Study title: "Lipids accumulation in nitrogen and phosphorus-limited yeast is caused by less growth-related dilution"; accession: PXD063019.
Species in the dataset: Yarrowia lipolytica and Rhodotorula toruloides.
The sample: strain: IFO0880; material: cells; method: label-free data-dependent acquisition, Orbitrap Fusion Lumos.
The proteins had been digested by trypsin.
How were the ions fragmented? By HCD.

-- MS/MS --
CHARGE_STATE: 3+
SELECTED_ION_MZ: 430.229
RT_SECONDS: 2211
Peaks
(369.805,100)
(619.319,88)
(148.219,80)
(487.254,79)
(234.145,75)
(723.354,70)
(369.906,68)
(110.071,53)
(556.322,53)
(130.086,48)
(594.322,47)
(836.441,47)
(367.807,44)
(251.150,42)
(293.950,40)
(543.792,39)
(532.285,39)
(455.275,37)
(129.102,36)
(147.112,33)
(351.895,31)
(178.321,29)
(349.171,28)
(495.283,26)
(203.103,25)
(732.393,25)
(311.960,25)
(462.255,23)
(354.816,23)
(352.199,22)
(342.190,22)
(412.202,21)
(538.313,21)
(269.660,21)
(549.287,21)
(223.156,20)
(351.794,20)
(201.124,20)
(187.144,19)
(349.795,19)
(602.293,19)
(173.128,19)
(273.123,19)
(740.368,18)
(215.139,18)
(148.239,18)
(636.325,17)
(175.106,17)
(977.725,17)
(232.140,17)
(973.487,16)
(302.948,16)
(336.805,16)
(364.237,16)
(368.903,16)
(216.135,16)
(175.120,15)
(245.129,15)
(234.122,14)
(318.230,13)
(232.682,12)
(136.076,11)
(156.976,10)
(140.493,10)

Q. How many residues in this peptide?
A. Peptide length = 12 residues.

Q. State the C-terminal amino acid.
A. Lysine, i.e. K.

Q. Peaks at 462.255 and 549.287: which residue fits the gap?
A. The separation is 87.032, consistent with serine (S) at residue mass 87.032.

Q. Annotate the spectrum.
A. y1 at 147.112 | y2 at 234.145 | y3 at 349.171 | y4 at 462.255 | y5 at 549.287 | y6 at 636.325 | y7 at 723.354 | y8 at 836.441 | y9 at 973.487 | y9^2 at 487.254 | y10^2 at 543.792 | y11^2 at 594.322 | b2 at 203.103 | y1-H2O at 129.102 | y1-NH3 at 130.086 | y2-H2O at 216.135 | a2 at 175.106 | internal TLH at 352.199 | internal LHL at 364.237 | imm(H) at 110.071

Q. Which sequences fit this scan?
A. TTLHLSSSIDSK
Confidence in the match: secure, 99%